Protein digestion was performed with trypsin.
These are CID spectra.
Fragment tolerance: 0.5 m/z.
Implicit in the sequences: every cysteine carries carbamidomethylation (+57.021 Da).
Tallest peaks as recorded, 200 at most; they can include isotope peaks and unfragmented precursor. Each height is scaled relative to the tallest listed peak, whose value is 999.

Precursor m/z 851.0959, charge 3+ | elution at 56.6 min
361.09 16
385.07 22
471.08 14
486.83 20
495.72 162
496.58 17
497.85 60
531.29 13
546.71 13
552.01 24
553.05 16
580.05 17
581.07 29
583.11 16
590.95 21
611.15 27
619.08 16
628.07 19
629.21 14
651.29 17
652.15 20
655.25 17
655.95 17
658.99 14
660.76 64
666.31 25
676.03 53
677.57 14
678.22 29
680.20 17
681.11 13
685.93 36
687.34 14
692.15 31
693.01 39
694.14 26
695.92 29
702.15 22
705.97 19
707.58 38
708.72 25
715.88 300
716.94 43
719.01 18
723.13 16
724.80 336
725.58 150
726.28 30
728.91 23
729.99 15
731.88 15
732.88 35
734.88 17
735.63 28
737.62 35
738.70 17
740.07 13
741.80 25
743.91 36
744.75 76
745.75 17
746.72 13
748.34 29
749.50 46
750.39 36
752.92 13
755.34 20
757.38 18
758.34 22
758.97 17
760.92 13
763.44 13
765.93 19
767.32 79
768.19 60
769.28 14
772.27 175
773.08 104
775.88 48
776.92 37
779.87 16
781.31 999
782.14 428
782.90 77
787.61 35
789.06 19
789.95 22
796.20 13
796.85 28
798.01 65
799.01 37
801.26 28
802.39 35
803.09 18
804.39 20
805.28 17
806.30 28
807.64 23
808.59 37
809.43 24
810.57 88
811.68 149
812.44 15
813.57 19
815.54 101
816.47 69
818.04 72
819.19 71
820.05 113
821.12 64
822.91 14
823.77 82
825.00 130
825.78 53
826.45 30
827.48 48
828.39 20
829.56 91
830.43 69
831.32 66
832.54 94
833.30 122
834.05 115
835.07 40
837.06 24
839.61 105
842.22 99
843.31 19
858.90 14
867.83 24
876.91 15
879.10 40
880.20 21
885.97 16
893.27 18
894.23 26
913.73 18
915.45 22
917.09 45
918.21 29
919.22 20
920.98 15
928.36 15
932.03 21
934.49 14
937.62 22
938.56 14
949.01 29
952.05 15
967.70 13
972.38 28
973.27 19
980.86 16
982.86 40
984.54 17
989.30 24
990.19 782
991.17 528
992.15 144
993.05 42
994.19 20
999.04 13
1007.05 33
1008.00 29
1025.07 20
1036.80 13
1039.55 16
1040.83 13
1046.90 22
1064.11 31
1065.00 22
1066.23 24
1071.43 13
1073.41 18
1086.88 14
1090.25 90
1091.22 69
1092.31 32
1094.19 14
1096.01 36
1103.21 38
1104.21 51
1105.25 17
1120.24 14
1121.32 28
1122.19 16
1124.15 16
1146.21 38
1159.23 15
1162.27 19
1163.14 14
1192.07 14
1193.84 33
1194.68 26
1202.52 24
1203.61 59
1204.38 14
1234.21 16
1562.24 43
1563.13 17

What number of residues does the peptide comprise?
Length: 23 residues.

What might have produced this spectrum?
FFLSHSVVM[Oxidation]GPTEIPSQSTETIK
Match probability: 0.99

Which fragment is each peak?
495.72 y9^2; 715.88 y13^2; 724.80 b13^2; 772.27 b14-H2O^2; 781.31 b14^2; 990.19 y9; 991.17 y9 isotope

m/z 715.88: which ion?
m/z 715.88 corresponds to y13^2, i.e. the last 13 residues (PTEIPSQSTETIK), charge 2+.

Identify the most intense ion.
That's b14^2 at m/z 781.31, in other words the first 14 residues (FFLSHSVVMGPTEI), charge 2+.

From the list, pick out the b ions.
b13 and b14.